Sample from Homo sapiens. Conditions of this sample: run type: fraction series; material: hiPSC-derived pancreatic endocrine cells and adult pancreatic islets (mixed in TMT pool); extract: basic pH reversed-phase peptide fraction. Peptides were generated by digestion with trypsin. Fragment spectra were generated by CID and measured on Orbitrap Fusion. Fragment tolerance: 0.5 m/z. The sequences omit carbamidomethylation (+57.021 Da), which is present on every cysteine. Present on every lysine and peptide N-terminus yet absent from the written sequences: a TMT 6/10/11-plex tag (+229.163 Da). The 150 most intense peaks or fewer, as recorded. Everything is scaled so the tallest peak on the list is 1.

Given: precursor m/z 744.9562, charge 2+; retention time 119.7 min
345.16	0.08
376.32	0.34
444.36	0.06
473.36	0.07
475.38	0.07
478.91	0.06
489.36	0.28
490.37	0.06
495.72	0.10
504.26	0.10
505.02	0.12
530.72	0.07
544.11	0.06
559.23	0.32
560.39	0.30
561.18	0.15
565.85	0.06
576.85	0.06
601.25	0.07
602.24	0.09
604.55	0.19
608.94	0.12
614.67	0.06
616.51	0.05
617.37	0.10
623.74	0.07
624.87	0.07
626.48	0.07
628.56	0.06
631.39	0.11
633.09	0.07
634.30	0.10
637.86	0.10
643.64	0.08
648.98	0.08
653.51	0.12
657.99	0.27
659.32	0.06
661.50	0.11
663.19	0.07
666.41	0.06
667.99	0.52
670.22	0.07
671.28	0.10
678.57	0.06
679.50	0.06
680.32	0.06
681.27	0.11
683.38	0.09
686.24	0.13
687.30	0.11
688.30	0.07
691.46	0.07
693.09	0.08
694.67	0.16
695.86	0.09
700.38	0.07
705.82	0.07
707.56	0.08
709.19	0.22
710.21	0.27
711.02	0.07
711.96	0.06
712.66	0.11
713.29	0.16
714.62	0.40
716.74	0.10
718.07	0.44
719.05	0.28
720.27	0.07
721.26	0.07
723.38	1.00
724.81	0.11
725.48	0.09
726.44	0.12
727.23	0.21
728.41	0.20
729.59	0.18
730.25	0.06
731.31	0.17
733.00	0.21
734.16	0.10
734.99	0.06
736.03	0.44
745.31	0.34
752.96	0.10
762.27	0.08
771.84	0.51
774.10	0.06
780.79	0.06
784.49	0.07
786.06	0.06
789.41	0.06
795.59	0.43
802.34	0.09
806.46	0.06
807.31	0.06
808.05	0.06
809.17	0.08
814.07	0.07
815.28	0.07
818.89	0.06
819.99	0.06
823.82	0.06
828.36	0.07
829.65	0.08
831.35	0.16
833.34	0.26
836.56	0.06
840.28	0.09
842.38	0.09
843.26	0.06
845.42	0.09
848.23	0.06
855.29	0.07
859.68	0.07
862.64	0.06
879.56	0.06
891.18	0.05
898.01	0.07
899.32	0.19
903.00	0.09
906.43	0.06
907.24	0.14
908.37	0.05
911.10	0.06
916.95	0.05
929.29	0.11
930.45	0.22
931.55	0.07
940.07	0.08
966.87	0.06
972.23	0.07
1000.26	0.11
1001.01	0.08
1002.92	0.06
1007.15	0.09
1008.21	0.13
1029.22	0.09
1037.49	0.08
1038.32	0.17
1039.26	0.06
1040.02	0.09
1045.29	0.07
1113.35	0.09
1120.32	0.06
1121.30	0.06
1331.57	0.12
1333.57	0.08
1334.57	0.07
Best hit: DVDVLSAALK
Chance of being right: 99%
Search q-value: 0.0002; Observed mass: 1487.898 Da
Peak identities: 736.03 -> precursor-H2O++ | 376.32 -> y_1 | 559.23 -> b_3 | 489.36 -> y_2 | 930.45 -> y_7 | 831.35 -> y_6 | 631.39 -> y_4 | 929.29 -> b_7 | 345.16 -> b_1 | 700.38 -> y_5-H2O | 931.55 -> y_7 isotope | 444.36 -> b_2 | 490.37 -> y_2 isotope